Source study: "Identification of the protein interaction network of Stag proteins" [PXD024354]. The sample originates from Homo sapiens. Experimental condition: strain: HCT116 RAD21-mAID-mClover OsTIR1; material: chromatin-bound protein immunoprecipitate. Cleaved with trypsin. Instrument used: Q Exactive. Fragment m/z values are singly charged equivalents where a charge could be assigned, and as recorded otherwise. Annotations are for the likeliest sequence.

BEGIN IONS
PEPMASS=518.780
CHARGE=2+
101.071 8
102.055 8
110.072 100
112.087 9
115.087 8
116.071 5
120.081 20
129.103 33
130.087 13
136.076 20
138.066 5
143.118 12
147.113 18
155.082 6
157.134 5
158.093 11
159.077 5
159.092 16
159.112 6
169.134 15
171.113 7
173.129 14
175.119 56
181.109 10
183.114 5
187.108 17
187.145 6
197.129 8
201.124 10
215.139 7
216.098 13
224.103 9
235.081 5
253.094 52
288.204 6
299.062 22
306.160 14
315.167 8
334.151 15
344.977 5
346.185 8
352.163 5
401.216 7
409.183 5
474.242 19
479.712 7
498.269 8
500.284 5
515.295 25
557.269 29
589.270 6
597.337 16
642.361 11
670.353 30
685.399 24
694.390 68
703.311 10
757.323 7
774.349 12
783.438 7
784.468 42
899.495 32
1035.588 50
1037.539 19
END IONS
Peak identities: imm(H) 110.072, imm(R-17) 112.087, y1-17 158.093, y1 175.119, b2-18 235.081, b2 253.094, b3-18 334.151, b3 352.163, y4-17 401.216, b4 409.183, y5-17 498.269, y5 515.295, y7 685.399, y8 784.468, y9 899.495
Candidate: HDVGLPGVSR
Confidence: 99%
Modifications: none
Monoisotopic mass: 1035.5461 Da
Bonds covered: 6 of 9
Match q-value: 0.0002
Protein match: Nucleolar protein 14 (NOP14, P78316)
Observed mass: 1035.545 Da